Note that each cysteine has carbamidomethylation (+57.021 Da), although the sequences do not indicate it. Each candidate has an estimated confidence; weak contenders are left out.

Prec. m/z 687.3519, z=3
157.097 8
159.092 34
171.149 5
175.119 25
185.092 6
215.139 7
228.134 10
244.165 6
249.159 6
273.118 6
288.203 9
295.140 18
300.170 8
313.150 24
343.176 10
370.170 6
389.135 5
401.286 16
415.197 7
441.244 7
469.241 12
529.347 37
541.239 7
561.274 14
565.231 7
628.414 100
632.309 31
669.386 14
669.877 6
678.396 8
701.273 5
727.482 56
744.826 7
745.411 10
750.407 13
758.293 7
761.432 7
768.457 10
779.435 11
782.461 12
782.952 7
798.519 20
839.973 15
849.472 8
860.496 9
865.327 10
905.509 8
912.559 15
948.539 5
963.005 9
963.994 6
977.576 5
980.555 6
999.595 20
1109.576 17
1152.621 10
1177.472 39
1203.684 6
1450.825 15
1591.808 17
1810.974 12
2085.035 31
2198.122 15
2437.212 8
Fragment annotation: {"157.097": "b2", "175.119": "y1", "273.118": "internal-SNA", "288.203": "y2", "295.140": "internal-PSQ-H2O", "313.150": "internal-PSQ", "401.286": "y3", "441.244": "a5", "469.241": "b5", "529.347": "y4", "628.414": "y5", "701.273": "internal-PSQPMC", "727.482": "y6", "798.519": "y7", "912.559": "y8", "999.595": "y9", "1203.684": "y11", "1591.808": "y14"}
Possible sequences:
1. GVPSQPMCGFSNAVVQILR (0.99)
Modifications: only the fixed ones
Formula: C89H146N26O26S2
Theoretical neutral mass: 2059.0343 Da
Precursor error: -0.2 ppm
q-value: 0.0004
Protein match: Glutaredoxin-related protein 5, mitochondrial (NEMVEDRAFT_v1g131043, A7STF1)
Stretches of unproven order: G1-V2, P3-Q5, P6-C8, G9-F10

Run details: Sampled organism(s): Nematostella vectensis. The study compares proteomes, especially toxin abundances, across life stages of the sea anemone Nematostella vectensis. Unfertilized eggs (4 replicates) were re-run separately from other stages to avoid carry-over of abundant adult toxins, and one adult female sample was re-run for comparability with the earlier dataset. Proteins were cut into peptides with trypsin. Instrument used: Q Exactive. Note that fragments of known charge are reported as if singly charged.